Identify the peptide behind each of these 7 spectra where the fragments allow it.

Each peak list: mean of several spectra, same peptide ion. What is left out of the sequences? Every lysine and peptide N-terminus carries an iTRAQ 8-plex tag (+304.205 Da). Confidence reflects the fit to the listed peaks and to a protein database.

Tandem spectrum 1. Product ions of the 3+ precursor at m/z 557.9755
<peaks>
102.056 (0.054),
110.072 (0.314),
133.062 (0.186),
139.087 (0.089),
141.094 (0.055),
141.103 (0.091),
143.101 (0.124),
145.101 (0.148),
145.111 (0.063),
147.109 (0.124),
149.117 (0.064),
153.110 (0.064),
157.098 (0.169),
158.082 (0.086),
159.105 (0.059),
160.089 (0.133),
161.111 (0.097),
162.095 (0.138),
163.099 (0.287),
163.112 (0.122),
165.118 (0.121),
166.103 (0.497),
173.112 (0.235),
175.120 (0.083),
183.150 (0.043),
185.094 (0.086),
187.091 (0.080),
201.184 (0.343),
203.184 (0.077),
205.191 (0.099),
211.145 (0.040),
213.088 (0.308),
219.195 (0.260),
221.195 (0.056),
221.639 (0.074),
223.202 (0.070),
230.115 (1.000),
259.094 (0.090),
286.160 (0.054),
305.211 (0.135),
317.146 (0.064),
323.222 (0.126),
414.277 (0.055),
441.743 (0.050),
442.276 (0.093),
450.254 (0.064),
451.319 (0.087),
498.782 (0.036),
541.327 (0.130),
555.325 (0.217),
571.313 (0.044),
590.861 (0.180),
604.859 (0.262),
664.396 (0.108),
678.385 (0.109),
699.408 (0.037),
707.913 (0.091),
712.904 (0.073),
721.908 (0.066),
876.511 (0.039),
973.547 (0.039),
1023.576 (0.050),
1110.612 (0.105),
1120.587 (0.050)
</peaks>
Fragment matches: 133.062 y1+, 230.115 y2+, 317.146 y3+, 442.276 b1+, 221.639 b1++, 571.313 b2+, 286.160 b2++, 450.254 b5++, 498.782 b6++, 555.325 b7++, 604.859 b8++, 678.385 b9++, 721.908 b10++, 213.088 y2-NH3+, 441.743 b5-NH3++, 712.904 b10-H2O++, 414.277 a1+, 102.056 imm(E), 110.072 imm(H), 305.211 cleaved tag
Candidate sequences:
1) HEATRPLVFSPN	99%
Elemental formula: C68[13C]7H118N21[15N]O21 | Organism: Escherichia coli

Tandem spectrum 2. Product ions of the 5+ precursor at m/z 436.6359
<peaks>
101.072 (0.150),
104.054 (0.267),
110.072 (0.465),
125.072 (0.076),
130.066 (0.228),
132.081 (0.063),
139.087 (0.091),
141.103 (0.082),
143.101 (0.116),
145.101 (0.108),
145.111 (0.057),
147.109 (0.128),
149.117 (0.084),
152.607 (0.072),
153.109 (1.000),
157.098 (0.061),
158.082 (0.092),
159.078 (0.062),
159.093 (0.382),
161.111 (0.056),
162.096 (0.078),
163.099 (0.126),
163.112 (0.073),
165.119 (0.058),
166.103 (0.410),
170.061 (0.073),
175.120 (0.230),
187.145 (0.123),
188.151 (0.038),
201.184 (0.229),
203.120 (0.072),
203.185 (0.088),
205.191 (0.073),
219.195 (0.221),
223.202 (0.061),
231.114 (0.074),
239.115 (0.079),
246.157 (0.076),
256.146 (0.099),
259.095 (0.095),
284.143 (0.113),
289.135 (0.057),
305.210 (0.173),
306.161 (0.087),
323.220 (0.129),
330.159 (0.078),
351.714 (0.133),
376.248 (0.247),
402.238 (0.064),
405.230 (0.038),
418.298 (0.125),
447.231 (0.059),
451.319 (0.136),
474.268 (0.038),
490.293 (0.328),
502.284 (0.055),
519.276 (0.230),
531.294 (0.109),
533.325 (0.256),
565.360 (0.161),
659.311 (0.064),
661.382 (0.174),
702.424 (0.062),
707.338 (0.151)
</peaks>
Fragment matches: 451.319 y1+, 565.360 y2+, 702.424 y3+, 351.714 y3++, 402.238 y4++, 502.284 y6++, 376.248 b1+, 490.293 b2+, 101.072 imm(Q), 110.072 imm(H), 159.093 imm(W), 305.210 cleaved tag
Candidate sequences:
1) ANPWQQFAETHNK	99%
Elemental formula: C84[13C]14H147N27[15N]2O27 | Organism: Escherichia coli

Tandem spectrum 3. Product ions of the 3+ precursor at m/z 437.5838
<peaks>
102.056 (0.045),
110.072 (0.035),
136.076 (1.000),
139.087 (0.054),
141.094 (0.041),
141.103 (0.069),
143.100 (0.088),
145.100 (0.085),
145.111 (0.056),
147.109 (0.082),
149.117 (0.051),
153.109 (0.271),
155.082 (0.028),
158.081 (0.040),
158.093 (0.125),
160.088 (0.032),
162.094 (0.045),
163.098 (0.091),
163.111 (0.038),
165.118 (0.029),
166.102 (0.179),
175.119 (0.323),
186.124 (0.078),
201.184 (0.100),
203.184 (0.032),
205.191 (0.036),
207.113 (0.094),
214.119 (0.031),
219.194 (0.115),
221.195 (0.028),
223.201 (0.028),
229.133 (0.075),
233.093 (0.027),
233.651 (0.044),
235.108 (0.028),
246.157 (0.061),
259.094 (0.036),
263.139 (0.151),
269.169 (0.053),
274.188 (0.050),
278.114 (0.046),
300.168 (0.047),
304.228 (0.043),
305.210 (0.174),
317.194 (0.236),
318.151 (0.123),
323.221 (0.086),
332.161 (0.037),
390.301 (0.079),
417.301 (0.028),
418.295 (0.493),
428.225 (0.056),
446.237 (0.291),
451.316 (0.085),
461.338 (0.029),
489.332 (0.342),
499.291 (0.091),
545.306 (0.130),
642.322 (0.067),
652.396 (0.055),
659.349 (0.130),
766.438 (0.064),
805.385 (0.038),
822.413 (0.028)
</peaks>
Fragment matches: 175.119 y1+, 246.157 y2+, 317.194 y3+, 446.237 y4+, 545.306 y5+, 659.349 y6+, 822.413 y7+, 418.295 b1+, 489.332 b2+, 652.396 b3+, 766.438 b4+, 158.093 y1-NH3+, 229.133 y2-NH3+, 300.168 y3-NH3+, 428.225 y4-H2O+, 642.322 y6-NH3+, 805.385 y7-NH3+, 390.301 a1+, 461.338 a2+, 186.124 NV-CO internal, 207.113 AY-CO internal, 214.119 NV internal, 235.108 AY internal, 278.114 YN internal, 102.056 imm(E), 136.076 imm(Y), 305.210 cleaved tag
Candidate sequences:
1) IAYNVEAAR	99%
Elemental formula: C51[13C]7H95N16[15N]O17 | Organism: Escherichia coli

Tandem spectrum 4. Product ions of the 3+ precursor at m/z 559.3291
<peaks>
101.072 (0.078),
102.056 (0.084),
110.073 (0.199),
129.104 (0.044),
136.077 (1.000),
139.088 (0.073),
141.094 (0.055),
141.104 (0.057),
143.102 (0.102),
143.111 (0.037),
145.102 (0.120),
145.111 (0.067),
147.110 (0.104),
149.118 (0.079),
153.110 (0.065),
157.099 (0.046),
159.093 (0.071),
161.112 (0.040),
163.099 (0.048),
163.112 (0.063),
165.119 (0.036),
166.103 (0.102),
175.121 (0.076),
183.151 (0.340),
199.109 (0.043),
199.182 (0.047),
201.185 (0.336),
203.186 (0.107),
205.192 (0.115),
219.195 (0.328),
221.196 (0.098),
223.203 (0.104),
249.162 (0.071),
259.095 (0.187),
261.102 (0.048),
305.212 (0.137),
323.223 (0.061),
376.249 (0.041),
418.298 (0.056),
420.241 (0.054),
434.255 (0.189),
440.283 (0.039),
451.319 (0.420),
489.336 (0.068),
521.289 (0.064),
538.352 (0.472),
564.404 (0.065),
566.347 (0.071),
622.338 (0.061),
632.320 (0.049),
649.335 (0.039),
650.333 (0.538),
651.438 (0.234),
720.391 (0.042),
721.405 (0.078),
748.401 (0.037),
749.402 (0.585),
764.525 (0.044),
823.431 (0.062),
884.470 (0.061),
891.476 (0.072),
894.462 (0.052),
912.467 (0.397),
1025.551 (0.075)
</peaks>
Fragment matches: 451.319 y1+, 538.352 y2+, 651.438 y3+, 764.525 y4+, 434.255 b1+, 521.289 b2+, 650.333 b3+, 749.402 b4+, 912.467 b5+, 1025.551 b6+, 632.320 b3-H2O+, 894.462 b5-H2O+, 622.338 a3+, 721.405 a4+, 884.470 a5+, 102.056 imm(E), 136.077 imm(Y), 305.212 cleaved tag
Candidate sequences:
1) ESEVYILSK	99%
Elemental formula: C62[13C]14H126N16[15N]2O23

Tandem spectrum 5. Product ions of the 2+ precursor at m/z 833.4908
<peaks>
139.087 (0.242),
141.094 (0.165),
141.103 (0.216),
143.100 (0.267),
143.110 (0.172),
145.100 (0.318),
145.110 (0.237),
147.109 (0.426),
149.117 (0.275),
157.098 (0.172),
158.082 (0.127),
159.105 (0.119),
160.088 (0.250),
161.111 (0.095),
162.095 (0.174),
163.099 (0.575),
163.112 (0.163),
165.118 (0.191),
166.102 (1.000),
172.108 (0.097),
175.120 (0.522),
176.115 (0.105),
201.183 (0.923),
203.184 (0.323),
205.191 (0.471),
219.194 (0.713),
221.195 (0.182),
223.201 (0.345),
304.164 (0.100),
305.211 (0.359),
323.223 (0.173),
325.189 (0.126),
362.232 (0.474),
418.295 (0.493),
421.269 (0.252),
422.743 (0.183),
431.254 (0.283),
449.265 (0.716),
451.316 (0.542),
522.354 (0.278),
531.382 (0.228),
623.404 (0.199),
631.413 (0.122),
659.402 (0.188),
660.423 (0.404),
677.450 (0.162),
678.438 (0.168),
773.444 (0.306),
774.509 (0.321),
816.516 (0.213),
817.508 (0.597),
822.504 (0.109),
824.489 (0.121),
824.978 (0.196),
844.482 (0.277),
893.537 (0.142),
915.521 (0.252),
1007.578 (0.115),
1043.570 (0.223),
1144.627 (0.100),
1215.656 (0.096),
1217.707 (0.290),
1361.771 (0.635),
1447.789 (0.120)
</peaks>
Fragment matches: 451.316 y1+, 522.354 y2+, 623.404 y3+, 822.504 y5+, 893.537 y6+, 1007.578 y7+, 1217.707 y9+, 362.232 b1+, 449.265 b2+, 659.402 b4+, 773.444 b5+, 844.482 b6+, 915.521 b7+, 1043.570 b8+, 1144.627 b9+, 1215.656 b10+, 431.254 b2-H2O+, 421.269 a2+, 631.413 a4+, 824.489 prec-H2O++, 824.978 prec-NH3++, 325.189 PLN internal, 305.211 cleaved tag
Candidate sequences:
1) GSPLNAAQTAK	99%
Elemental formula: C58[13C]14H124N20[15N]2O22 | Organism: Escherichia coli

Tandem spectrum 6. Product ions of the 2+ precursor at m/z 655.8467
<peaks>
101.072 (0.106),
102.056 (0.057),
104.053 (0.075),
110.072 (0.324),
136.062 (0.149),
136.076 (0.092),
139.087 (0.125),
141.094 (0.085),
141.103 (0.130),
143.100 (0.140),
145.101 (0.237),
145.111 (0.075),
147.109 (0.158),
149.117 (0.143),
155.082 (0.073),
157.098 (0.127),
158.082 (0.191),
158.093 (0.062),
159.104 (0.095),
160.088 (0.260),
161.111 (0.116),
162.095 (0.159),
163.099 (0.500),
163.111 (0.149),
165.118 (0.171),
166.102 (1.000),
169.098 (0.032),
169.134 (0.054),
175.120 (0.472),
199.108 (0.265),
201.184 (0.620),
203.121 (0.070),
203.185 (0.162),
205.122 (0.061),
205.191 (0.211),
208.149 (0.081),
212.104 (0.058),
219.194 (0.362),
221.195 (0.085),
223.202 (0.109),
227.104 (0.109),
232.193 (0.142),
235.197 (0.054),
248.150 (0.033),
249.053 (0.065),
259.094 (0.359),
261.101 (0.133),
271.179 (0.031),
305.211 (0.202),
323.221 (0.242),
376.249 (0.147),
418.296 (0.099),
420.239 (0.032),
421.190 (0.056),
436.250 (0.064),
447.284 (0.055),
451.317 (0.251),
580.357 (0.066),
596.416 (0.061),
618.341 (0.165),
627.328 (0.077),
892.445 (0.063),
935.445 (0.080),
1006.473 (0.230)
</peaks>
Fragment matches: 175.120 y1+, 618.341 y6+, 935.445 y9+, 376.249 b1+, 447.284 b2+, 892.445 b7+, 158.093 y1-NH3+, 271.179 y2-NH3+, 104.053 imm(M), 305.211 cleaved tag
Candidate sequences:
1) AAMDAGAMIR	90%
Elemental formula: C47[13C]7H95N16[15N]O16S2 | Organism: Escherichia coli

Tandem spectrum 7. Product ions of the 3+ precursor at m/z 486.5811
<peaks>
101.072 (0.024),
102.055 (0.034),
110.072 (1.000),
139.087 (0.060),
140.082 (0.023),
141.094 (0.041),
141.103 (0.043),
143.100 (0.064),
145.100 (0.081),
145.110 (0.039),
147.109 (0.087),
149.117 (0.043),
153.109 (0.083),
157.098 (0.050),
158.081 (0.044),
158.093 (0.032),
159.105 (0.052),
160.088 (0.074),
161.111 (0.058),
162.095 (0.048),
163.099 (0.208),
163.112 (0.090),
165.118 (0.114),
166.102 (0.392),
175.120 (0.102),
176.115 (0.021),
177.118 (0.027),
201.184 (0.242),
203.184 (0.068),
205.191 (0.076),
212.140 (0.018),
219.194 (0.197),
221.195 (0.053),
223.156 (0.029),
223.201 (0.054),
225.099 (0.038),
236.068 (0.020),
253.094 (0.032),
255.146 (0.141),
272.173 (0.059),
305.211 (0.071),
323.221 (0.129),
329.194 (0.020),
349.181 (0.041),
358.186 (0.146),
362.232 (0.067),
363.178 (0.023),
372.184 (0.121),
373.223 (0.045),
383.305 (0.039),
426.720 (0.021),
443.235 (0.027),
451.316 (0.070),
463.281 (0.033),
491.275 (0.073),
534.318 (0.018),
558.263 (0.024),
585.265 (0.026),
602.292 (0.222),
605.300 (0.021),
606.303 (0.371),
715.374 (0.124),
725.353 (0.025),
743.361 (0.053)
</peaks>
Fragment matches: 175.120 y1+, 272.173 y2+, 373.223 y3+, 602.292 y5+, 715.374 y6+, 358.186 y6++, 426.720 y7++, 362.232 b1+, 491.275 b2+, 606.303 b3+, 743.361 b4+, 372.184 b4++, 158.093 y1-NH3+, 255.146 y2-NH3+, 585.265 y5-NH3+, 349.181 y6-H2O++, 725.353 b4-H2O+, 363.178 b4-H2O++, 463.281 a2+, 225.099 DH-CO internal, 253.094 DH internal, 102.055 imm(E), 110.072 imm(H), 305.211 cleaved tag
Candidate sequences:
1) GEDHINN[+0.9840]TPR	75%
2) GEDHIN[+0.9840]NTPR	25%
Organism: Escherichia coli

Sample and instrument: Sample organism: Escherichia coli. Ions fragmented via HCD.